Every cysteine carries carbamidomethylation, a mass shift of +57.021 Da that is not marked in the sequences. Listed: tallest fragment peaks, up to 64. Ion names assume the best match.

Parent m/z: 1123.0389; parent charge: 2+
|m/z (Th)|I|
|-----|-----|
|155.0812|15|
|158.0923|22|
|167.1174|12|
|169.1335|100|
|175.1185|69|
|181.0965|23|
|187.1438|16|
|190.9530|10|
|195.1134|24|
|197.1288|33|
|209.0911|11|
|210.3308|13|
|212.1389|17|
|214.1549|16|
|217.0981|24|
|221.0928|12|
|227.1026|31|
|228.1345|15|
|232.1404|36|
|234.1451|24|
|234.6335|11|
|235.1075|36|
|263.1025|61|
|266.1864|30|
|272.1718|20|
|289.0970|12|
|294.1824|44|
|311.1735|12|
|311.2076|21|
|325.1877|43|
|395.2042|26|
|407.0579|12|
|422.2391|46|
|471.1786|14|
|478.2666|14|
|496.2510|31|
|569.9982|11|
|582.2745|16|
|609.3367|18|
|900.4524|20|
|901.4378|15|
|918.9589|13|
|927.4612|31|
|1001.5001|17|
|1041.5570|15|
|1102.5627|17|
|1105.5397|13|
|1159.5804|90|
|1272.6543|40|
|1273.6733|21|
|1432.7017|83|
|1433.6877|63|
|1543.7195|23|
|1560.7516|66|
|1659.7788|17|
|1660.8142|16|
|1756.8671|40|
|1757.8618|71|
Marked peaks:
158.0923  y1-NH3
167.1174  int PP-CO
169.1335  int PV-CO
175.1185  y1
195.1134  int PP
197.1288  int PV
209.0911  int EP-H2O
221.0928  int YG
227.1026  int EP
228.1345  int VQ
232.1404  y2
235.1075  a2
263.1025  b2
289.0970  int QC
294.1824  int PPV
325.1877  int PVQ
395.2042  y3
422.2391  int PPVQ
471.1786  b4-H2O
496.2510  y4
582.2745  int PPVQC
609.3367  y5
900.4524  y7
918.9589  y16-NH3²⁺
927.4612  y16²⁺
1001.5001  y8
1102.5627  y9
1159.5804  y10
1272.6543  y11
1432.7017  y12
1543.7195  y13-NH3
1560.7516  y13
1756.8671  y15
1757.8618  y15 M+1
Proposed peptide: FDEPPVQCLGTTYQLTYGR
Posterior probability: 0.99
Modifications: only the fixed ones
Formula: C100H149N25O32S
Calculated monoisotopic mass: 2244.0521 Da
Precursor mass error: +5.0 ppm
Matched intensity: 73%
Backbone bonds with an ion: 15 of 18
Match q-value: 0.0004
Source protein: Uncharacterized protein (CHLRE_11g469000v5, A8JC52)
Position in protein: 104-122
Observed mass: 2244.063 Da
Residues the ladder does not order: F1-D2, P5-V6, Y13-Q14

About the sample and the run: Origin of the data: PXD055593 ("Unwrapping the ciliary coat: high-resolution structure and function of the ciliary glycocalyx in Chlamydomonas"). The sample derives from Chlamydomonas reinhardtii. Isolated cilia lysed in Tris/SDS buffer with sonication, 60 µg protein digested with trypsin and desalted; nano-LC on a 50 cm C18 column, Q Exactive HF, in-source collision-induced dissociation MS/MS for N-glycopeptide identification. Experimental condition: strain: M32; genotype: wild type; material: isolated cilia. Protease used: trypsin. The instrument was Q Exactive HF, and the fragmentation method was HCD.